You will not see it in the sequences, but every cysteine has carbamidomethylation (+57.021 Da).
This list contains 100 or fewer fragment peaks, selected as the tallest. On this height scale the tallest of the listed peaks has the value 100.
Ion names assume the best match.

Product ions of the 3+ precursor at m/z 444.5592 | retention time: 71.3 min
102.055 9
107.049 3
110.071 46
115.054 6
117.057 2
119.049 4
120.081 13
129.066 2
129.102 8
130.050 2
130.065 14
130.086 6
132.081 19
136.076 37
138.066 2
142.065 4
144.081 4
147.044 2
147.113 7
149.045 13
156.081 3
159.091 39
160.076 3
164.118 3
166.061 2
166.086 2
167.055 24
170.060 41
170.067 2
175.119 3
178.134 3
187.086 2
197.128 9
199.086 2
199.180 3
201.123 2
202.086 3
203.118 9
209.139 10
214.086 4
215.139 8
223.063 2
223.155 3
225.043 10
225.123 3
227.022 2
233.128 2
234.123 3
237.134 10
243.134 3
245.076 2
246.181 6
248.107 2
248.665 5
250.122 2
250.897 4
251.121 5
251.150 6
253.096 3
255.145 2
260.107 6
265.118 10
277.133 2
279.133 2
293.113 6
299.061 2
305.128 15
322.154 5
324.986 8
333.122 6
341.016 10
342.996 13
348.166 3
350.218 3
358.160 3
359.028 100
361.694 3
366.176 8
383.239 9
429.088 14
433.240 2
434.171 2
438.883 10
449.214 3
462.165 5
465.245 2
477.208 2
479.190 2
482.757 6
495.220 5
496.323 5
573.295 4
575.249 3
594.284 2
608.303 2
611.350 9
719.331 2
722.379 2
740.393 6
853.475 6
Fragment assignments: H immonium = 110.07, W immonium = 159.09, Y immonium = 136.08, prec-NH3+++ = 438.88, y3 = 383.24, E immonium = 102.06, y5 = 611.35, y1-H2O = 129.10, int DLH = 366.18, y1 = 147.11, y1-NH3 = 130.09, y2 = 246.18, y6 = 740.39, y7 = 853.48, y8-H2O++ = 482.76, y4 = 496.32, y4++ = 248.67, int EDLH = 495.22, a2 = 322.15, y9++ = 573.30, y6-H2O++ = 361.69, int LHV = 350.22, int LED = 358.16, int DLHV = 465.25, y6-H2O = 722.38, b3 = 479.19
Rank 1: WYELEDLHVK (confidence 99%)
PTMs: none | Formula: C63H90N14O18 | Theoretical neutral mass: 1330.6558 Da | Cleavages seen: 8 of 9 | Taxon: Brugia malayi | Measured neutral mass: 1330.656 Da | Stretches of unproven order: Y2-E3

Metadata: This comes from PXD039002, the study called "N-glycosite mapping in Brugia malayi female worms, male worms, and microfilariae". The specimen is from Brugia malayi. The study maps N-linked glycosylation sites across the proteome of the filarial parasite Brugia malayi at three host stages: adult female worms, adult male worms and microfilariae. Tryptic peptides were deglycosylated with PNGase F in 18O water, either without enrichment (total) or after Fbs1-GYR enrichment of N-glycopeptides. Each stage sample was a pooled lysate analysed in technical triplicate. The sample: material: microfilariae; time: microfilariae; treatment: PNGase F deglycosylation in 18O water; extract: total tryptic peptides (no enrichment). Digestion protease: trypsin. Note that the data were acquired on Q Exactive with HCD fragmentation.